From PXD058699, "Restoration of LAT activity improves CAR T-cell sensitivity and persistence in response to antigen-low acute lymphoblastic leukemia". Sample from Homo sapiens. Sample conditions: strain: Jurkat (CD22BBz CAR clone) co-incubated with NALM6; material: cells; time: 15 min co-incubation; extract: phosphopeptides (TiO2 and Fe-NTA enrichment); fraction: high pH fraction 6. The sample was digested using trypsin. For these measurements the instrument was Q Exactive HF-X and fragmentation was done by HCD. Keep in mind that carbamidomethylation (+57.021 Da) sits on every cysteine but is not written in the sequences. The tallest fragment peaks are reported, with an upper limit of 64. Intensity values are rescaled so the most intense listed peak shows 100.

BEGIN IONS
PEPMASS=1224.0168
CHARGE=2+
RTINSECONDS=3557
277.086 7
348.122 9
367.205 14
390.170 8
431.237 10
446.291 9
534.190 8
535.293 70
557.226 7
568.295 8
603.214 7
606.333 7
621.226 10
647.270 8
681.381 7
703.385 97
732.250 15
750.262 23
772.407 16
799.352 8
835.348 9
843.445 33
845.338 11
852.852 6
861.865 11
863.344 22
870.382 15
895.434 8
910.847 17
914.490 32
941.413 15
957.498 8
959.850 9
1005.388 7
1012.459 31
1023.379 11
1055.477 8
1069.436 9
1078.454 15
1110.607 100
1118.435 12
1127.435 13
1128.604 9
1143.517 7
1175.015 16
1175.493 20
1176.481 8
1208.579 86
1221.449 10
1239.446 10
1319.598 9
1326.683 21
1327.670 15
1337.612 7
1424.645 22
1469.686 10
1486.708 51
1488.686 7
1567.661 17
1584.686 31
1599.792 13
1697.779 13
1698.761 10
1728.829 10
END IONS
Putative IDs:
1) SEGEAM(+15.99)EICSEPVAAS(+79.97)PAPAGER(+6.02), 99%
Elemental formula: C89[13C]6H154N27O42PS2; Calculated mass: 2446.0125 Da; Error: +2.7 ppm; Matched intensity: 78%; Backbone bonds with an ion: 13 of 22; Taxon: Homo sapiens; Measured neutral mass: 2446.019 Da; Order taken from the database: S1-M6, P12-V13, P19-A20, G21-R23
What each peak is: 277.086 is internal M(+15.99)E, 348.122 is internal EAM(+15.99), 367.205 is y3, 390.170 is internal M(+15.99)EI, 535.293 is y5, 603.214 is b6-H2O, 606.333 is y6, 621.226 is b6, 703.385 is y7, 732.250 is b7-H2O, 750.262 is b7, 772.407 is y8-H3PO4, 799.352 is b8-CH4SO, 835.348 is a8, 843.445 is y9-H3PO4, 845.338 is b8-H2O, 863.344 is b8, 870.382 is y8, 914.490 is y10-H3PO4, 941.413 is y9, 1012.459 is y10, 1023.379 is b9, 1078.454 is y20-H2O++, 1110.607 is y12-H3PO4, 1175.015 is prec-H3PO4++, 1208.579 is y12, 1221.449 is b11-H2O, 1239.446 is b11, 1319.598 is y13-H2O, 1326.683 is y14-H3PO4, 1337.612 is y13, 1424.645 is y14, 1486.708 is y15-H3PO4, 1567.661 is y15-NH3, 1584.686 is y15, 1599.792 is y16-H3PO4, 1697.779 is y16, 1728.829 is y17-H3PO4